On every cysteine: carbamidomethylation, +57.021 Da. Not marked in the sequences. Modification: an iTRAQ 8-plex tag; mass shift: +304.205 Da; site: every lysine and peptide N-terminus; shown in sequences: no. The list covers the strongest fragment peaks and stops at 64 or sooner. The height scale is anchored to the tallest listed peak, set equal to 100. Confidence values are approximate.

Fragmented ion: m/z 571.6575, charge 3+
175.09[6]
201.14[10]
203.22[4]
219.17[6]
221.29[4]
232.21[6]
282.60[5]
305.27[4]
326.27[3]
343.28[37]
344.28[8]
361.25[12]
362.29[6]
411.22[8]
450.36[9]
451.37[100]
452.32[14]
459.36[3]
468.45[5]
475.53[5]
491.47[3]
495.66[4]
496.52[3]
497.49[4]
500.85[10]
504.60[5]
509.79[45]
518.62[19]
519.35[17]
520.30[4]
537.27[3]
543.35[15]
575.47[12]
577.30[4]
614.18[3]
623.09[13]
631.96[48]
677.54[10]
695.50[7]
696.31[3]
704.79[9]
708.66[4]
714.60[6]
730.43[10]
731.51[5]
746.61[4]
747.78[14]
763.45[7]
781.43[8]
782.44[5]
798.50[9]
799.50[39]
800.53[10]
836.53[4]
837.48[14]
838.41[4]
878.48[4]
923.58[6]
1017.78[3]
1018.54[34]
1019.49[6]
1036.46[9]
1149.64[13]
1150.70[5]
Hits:
* GSQGEDGTLIK (99%)
PTMs: only the fixed ones; Monoisotopic mass: 1711.9566 Da; Matched intensity: 49%; Bonds covered: 7 of 10; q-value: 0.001; Protein match: Mitogen activated protein kinase binding protein 1 (Mapkbp1, D3ZSY0); Location: 657-667; Measured neutral mass: 1711.951 Da; Residues whose order the peaks leave open: G1-Q3, G4-E5
Ion assignments: 451.37 y1 | 677.54 y3 | 577.30 b3 | 763.45 b5 | 878.48 b6 | 468.45 b7^2 | 1036.46 b8 | 518.62 b8^2 | 1149.64 b9 | 575.47 b9^2 | 631.96 b10^2 | 459.36 b7-H2O^2 | 1018.54 b8-H2O | 509.79 b8-H2O^2 | 623.09 b10-H2O^2 | 452.32 y1 iso1 | 1019.49 b8-H2O iso1 | 1150.70 b9 iso1

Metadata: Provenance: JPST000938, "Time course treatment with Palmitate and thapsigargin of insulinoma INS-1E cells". The sample originates from Rattus rattus. Experimental condition: material: INS-1E insulinoma cells; strain: INS-1E. Protease: trypsin. Which instrument and fragmentation? LTQ Orbitrap Velos and CID. The fragment scans are low resolution (about ±0.5 m/z).